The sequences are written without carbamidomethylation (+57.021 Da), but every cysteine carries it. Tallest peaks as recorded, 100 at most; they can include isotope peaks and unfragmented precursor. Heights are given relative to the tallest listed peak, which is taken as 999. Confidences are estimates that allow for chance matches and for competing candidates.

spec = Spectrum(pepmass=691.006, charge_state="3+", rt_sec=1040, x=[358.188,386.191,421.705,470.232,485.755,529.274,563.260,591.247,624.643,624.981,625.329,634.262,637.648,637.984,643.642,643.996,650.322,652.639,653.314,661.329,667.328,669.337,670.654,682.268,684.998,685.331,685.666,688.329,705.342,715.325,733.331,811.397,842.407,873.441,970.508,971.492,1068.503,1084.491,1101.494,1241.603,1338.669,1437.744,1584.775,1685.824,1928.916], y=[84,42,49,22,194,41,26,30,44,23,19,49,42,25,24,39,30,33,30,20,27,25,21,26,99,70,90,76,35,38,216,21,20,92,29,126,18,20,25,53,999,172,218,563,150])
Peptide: AAGWTM[+15.9949]VPPSSPPTDEQRK
Conf.: 0.99
Formula: C89H139N25O30S
Share of listed intensity explained: 81%
Source protein: Elicitin (P43SY_003512, A0AAD5L9D0)
Residues whose order the peaks leave open: P9-S10, P13-K19
Assignments: 873.441 y7 | 970.508 y8 | 485.755 y8(2+) | 529.274 y9(2+) | 1241.603 y11 | 1338.669 y12 | 1437.744 y13 | 1584.775 y14 | 1685.824 y15 | 624.643 y16(3+) | 1928.916 y17 | 643.642 y17(3+) | 667.328 y18(3+) | 634.262 b6 | 733.331 b7 | 1101.494 b11 | 661.329 y12-NH3(2+) | 669.337 b7-CH4SO | 715.325 b7-H2O | 705.342 a7 | 684.998 p-H2O(3+) | 624.981 y16(3+)+i | 685.331 p-H2O(3+)+i | 685.666 p-H2O(3+)+2i

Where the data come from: The sample was sourced from Pythium sp. PV So7. Experimental condition: strain: Pi-S; material: cell-free culture filtrate; medium: Sabouraud dextrose broth; time: 7 days; treatment: 37 °C (body temperature). Proteins were cut into peptides with trypsin. These spectra were measured on Bruker Daltonics micrOTOF series.